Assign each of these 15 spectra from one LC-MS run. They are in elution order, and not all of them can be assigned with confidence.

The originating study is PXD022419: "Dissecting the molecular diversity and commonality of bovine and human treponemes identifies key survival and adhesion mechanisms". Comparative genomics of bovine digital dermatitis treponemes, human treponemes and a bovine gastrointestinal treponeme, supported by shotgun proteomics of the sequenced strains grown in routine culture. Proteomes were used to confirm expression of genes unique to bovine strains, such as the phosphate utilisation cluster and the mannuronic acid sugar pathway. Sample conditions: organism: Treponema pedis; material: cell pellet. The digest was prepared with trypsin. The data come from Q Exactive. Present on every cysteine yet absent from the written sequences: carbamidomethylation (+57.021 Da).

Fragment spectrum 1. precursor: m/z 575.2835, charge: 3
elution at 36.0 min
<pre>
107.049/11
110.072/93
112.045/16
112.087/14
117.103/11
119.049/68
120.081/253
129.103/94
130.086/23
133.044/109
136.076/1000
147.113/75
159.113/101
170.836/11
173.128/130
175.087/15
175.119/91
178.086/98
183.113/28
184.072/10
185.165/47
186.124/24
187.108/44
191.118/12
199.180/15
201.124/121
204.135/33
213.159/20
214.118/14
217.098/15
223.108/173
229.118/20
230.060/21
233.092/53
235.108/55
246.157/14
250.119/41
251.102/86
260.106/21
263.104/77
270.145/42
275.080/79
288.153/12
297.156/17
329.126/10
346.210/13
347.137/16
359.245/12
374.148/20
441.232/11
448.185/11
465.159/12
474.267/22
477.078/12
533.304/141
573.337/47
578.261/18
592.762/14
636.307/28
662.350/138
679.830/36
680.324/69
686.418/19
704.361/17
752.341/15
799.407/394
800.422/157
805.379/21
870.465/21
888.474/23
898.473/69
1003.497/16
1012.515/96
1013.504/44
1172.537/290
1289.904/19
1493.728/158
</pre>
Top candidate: YSLSVCNVHESSLAR as its M+2 isotope
Probability: 99%
Elemental formula: C72H116N22O25S
Calculated mass: 1720.8203 Da
Share of listed intensity explained: 67%
Order not shown by the fragments: Y1-S2
Fragment ions:
ion	m/z
Imm-Y	136.076
y7	799.407
y10	1172.537
a2	223.108
y5	533.304
y6	662.350
int SL-CO	173.128
int SL	201.124
Imm-C(cam)	133.044
int SV-CO	159.113
y9	1012.515
Imm-H	110.072
y1	175.119
b2	251.102
int CN	275.080
y8	898.473
b2-H2O	233.092
int SV	187.108
int SLS-H2O	270.145
y12++	679.830
int SL-H2O	183.113
y11++	636.307
int NV-CO	186.124
int VC	260.106
int VCN	374.148
y10-NH3++	578.261
int SVC	347.137
Imm-R-NH3	112.087
y2	246.157
int NV	214.118
int SLS	288.153
y3	359.245
y8-NH3++	441.232
int SVC-H2O	329.126

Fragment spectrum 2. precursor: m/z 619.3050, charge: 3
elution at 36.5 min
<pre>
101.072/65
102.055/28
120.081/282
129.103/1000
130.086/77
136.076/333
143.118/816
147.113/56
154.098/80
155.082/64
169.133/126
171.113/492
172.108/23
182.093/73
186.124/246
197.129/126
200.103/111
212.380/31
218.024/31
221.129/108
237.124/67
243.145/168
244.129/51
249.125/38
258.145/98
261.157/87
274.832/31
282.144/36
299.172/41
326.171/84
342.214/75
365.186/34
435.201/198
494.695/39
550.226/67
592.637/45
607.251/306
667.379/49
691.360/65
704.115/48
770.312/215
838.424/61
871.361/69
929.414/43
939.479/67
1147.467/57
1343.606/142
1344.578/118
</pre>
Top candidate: AVVGGKPVEFTYGDCQK as its M+1 isotope
Probability: 90%
Elemental formula: C82H127N21O26S
Calculated mass: 1853.8982 Da
Share of listed intensity explained: 78%
Order not shown by the fragments: A1-V2, V3-V8, E9-F10, C15-Q16
Fragment ions:
ion	m/z
y1-H2O	129.103
a2	143.118
b2	171.113
Imm-Y	136.076
y5	607.251
Imm-F	120.081
int GK	186.124
y6	770.312
y3	435.201
int GGK	243.145
int PV-CO	169.133
int PV	197.129
int FT-CO	221.129
y2-NH3	258.145
int PVE	326.171
y1-NH3	130.086
int VGGK	342.214
y7	871.361
y4	550.226
Imm-Q	101.072
y9	1147.467
y1	147.113
int FT	249.125
Imm-E	102.055

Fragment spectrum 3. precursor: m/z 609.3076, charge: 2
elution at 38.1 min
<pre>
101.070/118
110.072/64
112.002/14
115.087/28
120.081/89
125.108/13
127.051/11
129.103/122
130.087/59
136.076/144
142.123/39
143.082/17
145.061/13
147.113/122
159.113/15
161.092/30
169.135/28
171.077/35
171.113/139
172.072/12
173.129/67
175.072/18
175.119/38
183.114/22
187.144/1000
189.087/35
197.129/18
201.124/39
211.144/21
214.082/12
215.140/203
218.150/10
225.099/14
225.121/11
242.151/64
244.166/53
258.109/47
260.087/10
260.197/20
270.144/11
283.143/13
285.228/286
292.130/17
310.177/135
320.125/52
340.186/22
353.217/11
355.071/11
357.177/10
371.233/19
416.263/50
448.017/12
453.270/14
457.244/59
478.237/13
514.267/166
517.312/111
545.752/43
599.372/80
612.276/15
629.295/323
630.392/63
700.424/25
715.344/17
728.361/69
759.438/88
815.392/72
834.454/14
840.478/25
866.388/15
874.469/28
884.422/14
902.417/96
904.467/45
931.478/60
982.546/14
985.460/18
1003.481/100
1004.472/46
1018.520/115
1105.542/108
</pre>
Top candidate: TLTSSVN(+0.98)GFYK
Probability: 99%
Elemental formula: C55H84N12O19
Calculated mass: 1216.5976 Da
Error: +2.5 ppm
Share of listed intensity explained: 56%
Order not shown by the fragments: T1-L2
Fragment ions:
ion	m/z
a2	187.144
y5	629.295
b2	215.140
y4	514.267
Imm-Y	136.076
y2	310.177
y1-H2O	129.103
y1	147.113
y9	1003.481
y8	902.417
Imm-F	120.081
y7	815.392
y6	728.361
y1-NH3	130.087
y3	457.244
int N(+0.98)GF	320.125
int TS-H2O	171.077
int TS	189.087
int TS-CO	161.092
b2-H2O	197.129
int SS	175.072
y9-H2O	985.460
y8-H2O	884.422

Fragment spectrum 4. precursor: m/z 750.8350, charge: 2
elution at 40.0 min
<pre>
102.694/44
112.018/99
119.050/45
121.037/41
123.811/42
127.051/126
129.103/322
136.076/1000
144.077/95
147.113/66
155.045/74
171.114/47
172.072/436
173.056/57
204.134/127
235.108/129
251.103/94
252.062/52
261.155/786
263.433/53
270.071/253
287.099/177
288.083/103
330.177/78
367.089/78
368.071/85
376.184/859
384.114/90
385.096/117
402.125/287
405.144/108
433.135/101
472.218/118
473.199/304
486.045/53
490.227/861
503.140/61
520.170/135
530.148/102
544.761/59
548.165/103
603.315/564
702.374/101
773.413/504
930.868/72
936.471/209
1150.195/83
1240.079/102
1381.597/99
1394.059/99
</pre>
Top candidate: NGDDYYAVINN(+0.98)GGK
Probability: 99%
Elemental formula: C64H93N17O25
Calculated mass: 1499.6529 Da
Error: +1.7 ppm
Share of listed intensity explained: 79%
Order not shown by the fragments: N1-G2
Fragment ions:
ion	m/z
Imm-Y	136.076
y5	490.227
y4	376.184
y3	261.155
y6	603.315
y8	773.413
b2	172.072
y1-H2O	129.103
y5-NH3	473.199
b4	402.125
b3-NH3	270.071
y9	936.471
b3	287.099
int YA	235.108
y2	204.134
b4-NH3	385.096
b5-NH3	548.165
int GDD	288.083
y7	702.374
a2	144.077
b4-H2O	384.114
b2-NH3	155.045
y1	147.113
int GD	173.056
int AV	171.114

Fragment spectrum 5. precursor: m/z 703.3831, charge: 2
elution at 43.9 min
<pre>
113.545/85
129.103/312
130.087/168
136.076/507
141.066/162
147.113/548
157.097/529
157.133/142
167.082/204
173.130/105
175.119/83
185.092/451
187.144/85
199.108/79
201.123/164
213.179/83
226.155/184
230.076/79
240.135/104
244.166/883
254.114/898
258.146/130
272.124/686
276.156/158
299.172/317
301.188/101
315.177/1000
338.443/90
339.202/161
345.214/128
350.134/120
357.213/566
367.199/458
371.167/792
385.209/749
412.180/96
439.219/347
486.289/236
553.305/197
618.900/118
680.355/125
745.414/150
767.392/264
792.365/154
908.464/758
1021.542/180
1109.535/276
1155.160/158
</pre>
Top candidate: PSSLIYGETLTPK
Probability: 99%
Elemental formula: C64H104N14O21
Calculated mass: 1404.7500 Da
Error: +1.1 ppm
Share of listed intensity explained: 55%
Order not shown by the fragments: P1-S2, I5-Y6, G7-L10
Fragment ions:
ion	m/z
b3-H2O	254.114
y2	244.166
b4	385.209
b3	272.124
a4	357.213
y1	147.113
a2	157.097
Imm-Y	136.076
b4-H2O	367.199
b2	185.092
y1-H2O	129.103
b2-H2O	167.082
y2-H2O	226.155
y1-NH3	130.087
int SL	201.123
y7	745.414
y3	345.214
int YGE	350.134
int SL-CO	173.130
int TP	199.108

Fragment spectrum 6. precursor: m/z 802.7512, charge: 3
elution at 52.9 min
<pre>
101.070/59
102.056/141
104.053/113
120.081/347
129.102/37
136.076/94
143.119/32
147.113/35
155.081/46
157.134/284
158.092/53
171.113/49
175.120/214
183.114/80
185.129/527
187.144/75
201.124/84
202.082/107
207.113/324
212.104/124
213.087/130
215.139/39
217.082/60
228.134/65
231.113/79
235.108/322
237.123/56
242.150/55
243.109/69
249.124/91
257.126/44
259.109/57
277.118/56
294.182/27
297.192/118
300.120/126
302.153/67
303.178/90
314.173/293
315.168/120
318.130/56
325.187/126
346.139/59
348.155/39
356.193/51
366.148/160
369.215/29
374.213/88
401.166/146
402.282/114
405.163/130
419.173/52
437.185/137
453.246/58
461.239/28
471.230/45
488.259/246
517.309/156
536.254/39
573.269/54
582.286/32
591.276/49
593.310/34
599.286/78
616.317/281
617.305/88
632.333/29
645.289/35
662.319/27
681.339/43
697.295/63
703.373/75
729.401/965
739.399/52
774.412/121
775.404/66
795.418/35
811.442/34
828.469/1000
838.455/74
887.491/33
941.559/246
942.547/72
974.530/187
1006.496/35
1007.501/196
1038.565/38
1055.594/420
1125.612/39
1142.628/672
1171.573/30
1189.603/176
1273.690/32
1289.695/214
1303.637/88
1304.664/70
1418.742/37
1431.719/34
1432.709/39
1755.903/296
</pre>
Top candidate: SFMAVLPGGLQNSQSLAADDKVR as its M+2 isotope
Probability: 99%
Elemental formula: C103H170N30O34S
Calculated mass: 2403.2216 Da
Share of listed intensity explained: 26%
Order not shown by the fragments: S1-F2, P7-L10, Q11-Q14, K21-V22
Fragment ions:
ion	m/z
Imm-F	120.081
a2	207.113
b2	235.108
y17	1755.903
y1	175.120
y9	974.530
b3	366.148
y4	517.309
b4	437.185
int LPGG	325.187
int PGG	212.104
y7	774.412
y3	402.282
Imm-M	104.053
y6	703.373
int MAV	302.153
int GGL	228.134
Imm-Q	101.070
int PGGLQ	453.246
y1-NH3	158.092
b4-H2O	419.173
int LQN	356.193
b5	536.254
y13	1431.719
y8	887.491
y5	632.333

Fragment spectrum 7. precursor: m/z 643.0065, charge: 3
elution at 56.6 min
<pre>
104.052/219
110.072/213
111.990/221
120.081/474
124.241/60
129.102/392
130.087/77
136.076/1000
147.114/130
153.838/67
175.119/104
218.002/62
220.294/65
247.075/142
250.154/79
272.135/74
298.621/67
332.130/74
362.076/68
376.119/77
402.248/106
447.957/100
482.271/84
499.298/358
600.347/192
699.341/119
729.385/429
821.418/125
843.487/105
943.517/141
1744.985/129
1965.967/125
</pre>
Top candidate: KLMEAFTYTLETPINR
Probability: 90%
Elemental formula: C87H139N21O26S
Calculated mass: 1925.9921 Da
Error: +2.9 ppm
Share of listed intensity explained: 61%
Order not shown by the fragments: K1-T7, T9-L10, I14-N15
Fragment ions:
ion	m/z
Imm-Y	136.076
Imm-F	120.081
y6	729.385
y4	499.298
Imm-M	104.052
y5	600.347
y8	943.517
b7	821.418
y3	402.248
y1	175.119
y4-NH3	482.271
y4++	250.154
y2-NH3	272.135
int MEA	332.130

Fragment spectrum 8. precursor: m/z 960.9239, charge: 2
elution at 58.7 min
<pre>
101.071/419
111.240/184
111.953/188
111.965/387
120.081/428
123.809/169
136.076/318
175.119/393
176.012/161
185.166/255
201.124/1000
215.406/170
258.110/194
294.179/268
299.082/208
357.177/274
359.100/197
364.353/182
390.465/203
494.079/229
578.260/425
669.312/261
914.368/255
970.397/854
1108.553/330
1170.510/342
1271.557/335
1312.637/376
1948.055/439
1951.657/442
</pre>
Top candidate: DIQEYTSLGEDESFMR as its M+1 isotope
Probability: 90%
Elemental formula: C81H122N20O32S
Calculated mass: 1918.8255 Da
Share of listed intensity explained: 46%
Order not shown by the fragments: D1-Q3, E4-Y5, S7-L8, G9-M15
Fragment ions:
ion	m/z
a2	201.124
y8	970.397
Imm-F	120.081
Imm-Q	101.071
y1	175.119
y10	1170.510
y11	1271.557
Imm-Y	136.076
b3	357.177
int QE	258.110

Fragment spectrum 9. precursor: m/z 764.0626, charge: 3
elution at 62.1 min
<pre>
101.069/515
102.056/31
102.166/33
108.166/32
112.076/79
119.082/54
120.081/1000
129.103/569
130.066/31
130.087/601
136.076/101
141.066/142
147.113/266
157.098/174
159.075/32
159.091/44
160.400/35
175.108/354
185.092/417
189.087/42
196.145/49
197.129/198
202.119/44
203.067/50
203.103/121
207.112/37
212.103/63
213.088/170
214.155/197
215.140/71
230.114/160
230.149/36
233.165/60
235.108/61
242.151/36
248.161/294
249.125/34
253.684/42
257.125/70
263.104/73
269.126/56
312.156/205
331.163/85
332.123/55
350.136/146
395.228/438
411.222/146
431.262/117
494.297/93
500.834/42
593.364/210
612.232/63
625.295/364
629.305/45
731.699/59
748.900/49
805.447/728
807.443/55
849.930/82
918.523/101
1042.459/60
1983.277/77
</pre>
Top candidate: TTQIFSDFDTSKIPDVVFTK as its M+1 isotope
Probability: 99%
Elemental formula: C105H161N23O34
Calculated mass: 2288.1576 Da
Share of listed intensity explained: 72%
Order not shown by the fragments: I4-F5, S6-D7, F8-K12, P14-D15
Fragment ions:
ion	m/z
Imm-F	120.081
y7	805.447
y1-NH3	130.087
y1-H2O	129.103
y3	395.228
b2-H2O	185.092
a2	175.108
y2	248.161
y1	147.113
y5	593.364
int PDV	312.156
int QI-CO	214.155
int PD	213.088
int TQ	230.114
int PDVV	411.222
int FSD	350.136
b2	203.103
y8	918.523
y4	494.297
b3	331.163
y15++	849.930
int DF	263.104
int TQ-H2O	212.103
int FS	235.108
int FSD-H2O	332.123
int SD	203.067
y13++	748.900
int TQ-CO	202.119
int TS	189.087
int FS-CO	207.112
int QI	242.151
y2-H2O	230.149
int FT	249.125

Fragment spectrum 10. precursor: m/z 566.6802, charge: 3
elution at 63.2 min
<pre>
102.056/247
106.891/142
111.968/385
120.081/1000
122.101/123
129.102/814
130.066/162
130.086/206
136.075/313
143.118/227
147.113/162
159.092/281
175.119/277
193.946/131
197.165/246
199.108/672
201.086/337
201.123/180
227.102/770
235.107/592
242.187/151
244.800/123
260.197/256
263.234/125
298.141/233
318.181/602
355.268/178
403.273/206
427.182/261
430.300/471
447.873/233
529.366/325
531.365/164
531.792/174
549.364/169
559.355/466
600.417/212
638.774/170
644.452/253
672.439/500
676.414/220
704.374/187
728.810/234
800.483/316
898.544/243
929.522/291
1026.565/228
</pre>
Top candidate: KIFGILPEAEAVGLIK
Probability: 99%
Elemental formula: C81H136N18O21
Calculated mass: 1697.0127 Da
Error: +3.5 ppm
Share of listed intensity explained: 51%
Order not shown by the fragments: K1-I2, F3-I5, A9-E10, G13-L14
Fragment ions:
ion	m/z
Imm-F	120.081
y1-H2O	129.102
int IFG	318.181
b6	672.439
y4	430.300
b5	559.355
y5	529.366
y8	800.483
y9	929.522
int PEAE	427.182
y2	260.197
Imm-E	102.056
b8	898.544
int PEA	298.141
y10	1026.565
y6	600.417
y1-NH3	130.086
y3-H2O	355.268
a5	531.365
y1	147.113
b2	242.187

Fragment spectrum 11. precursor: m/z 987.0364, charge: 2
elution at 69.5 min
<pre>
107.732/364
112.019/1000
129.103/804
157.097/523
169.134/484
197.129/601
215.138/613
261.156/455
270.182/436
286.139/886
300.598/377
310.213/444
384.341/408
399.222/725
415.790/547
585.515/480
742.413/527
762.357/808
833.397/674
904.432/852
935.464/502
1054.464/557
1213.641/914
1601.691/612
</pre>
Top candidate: LGVEITFPVIAAN(+0.98)DSIANK
Probability: 65%
Other candidates: LGVEITFPVIAANDSIAN(+0.98)K 15%; other 20%
Fragment ions, assuming the first:
ion	m/z
y12	1213.641
int GVE	286.139
y9	904.432
y7	762.357
y1-H2O	129.103
b4	399.222
y8	833.397
b7-H2O	742.413
y2	261.156
int PVI	310.213
b3	270.182

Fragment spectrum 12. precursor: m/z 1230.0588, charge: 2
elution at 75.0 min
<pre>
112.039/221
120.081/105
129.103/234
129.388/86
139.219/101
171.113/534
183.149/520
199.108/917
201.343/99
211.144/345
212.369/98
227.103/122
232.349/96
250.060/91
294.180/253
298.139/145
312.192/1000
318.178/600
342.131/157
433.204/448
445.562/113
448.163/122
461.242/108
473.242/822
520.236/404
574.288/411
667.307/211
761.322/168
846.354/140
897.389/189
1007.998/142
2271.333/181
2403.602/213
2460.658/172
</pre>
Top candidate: TPLFDPEAGWGYIDTEFSN(+0.98)GNK
Probability: 90%
Elemental formula: C112H155N25O38
Calculated mass: 2458.0965 Da
Error: +2.7 ppm
Share of listed intensity explained: 78%
Order not shown by the fragments: T1-P2, F4-D5, P6-D14, T15-E16, G20-K22
Fragment ions:
ion	m/z
b3	312.192
b2	199.108
int PLFD	473.242
y3	318.178
a2	171.113
int PL-CO	183.149
y4	433.204
b5	574.288
y5	520.236
int PL	211.144
b3-H2O	294.180
y1-H2O	129.103
y6	667.307
y8	897.389
int DPE	342.131
int PEA	298.139
int PE	227.103
Imm-F	120.081

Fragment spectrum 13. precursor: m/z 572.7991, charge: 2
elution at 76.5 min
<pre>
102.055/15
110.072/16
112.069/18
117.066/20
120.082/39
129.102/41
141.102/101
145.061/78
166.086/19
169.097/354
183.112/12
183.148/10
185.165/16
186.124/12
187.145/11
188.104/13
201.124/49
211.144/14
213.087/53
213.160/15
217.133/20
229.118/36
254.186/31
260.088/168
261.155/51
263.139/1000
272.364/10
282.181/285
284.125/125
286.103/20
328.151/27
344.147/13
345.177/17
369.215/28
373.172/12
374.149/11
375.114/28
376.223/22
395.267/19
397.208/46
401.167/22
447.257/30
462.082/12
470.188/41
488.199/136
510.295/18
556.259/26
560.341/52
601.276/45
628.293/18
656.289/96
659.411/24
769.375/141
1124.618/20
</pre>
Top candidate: SGDLDPAILPF
Probability: 99%
Elemental formula: C53H81N11O17
Calculated mass: 1143.5812 Da
Error: +2.1 ppm
Share of listed intensity explained: 84%
Order not shown by the fragments: S1-G2
Fragment ions:
ion	m/z
y2	263.139
int PA	169.097
int PAI	282.181
b3	260.088
b8	769.375
b5	488.199
int DPA	284.125
int PA-CO	141.102
b7	656.289
b2	145.061
int DP	213.087
y5	560.341
int DL-CO	201.124
int LDPA	397.208
b5-H2O	470.188
Imm-F	120.082
int DL	229.118
int GDLD	401.167
y3	376.223
a2	117.066
int PAIL	395.267
y1	166.086
a7	628.293
a4	345.177
int LP	211.144
int DLD	344.147
b4	373.172
int LP-CO	183.148

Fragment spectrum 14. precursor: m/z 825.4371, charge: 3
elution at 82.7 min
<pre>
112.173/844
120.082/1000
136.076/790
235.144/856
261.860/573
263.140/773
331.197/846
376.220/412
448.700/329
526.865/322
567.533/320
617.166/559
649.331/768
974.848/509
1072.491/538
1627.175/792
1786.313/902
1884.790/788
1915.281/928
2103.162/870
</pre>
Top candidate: VYLIDTGFSTITELASLGNFPSK as its M+1 isotope
Probability: 60%
Other candidates: other 40%
Fragment ions:
ion	m/z
Imm-F	120.082
a2	235.144
y3	331.197
Imm-Y	136.076
b2	263.140
y6	649.331
b3	376.220

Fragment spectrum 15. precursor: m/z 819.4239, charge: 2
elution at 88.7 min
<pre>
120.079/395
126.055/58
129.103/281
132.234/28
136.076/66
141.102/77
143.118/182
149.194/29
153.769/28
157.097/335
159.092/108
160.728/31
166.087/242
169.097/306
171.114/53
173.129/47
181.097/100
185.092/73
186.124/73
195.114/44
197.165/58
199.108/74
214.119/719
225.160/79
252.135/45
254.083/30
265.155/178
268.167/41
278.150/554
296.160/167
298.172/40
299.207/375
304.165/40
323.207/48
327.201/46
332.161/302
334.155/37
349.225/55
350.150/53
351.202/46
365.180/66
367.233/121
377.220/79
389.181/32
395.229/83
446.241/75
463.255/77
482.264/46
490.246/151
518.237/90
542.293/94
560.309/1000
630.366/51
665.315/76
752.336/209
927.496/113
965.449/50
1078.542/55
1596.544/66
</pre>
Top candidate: GVGLPAYWFSPPTVF
Probability: 99%
Elemental formula: C83H112N16O19
Calculated mass: 1636.8290 Da
Error: +2.6 ppm
Share of listed intensity explained: 82%
Order not shown by the fragments: G1-V2, P5-S10, P12-T13
Fragment ions:
ion	m/z
y5	560.309
b3	214.119
int PPT-H2O	278.150
Imm-F	120.079
a4	299.207
b2	157.097
int PA	169.097
int PAY	332.161
a2	129.103
y1	166.087
int PAYWFS	752.336
int GL-CO	143.118
y2	265.155
int PPT	296.160
int VGLP	367.233
Imm-W	159.092
int PT-H2O	181.097
y5-H2O	542.293
int PAYW	518.237
int PPTV	395.229
int PA-CO	141.102
y4	463.255
int PT	199.108
int SP	185.092
a3	186.124
Imm-Y	136.076
b10	1078.542
int YW	350.150
int GL	171.114
b4	327.201
int PP	195.114
int GLP	268.167
int WF	334.155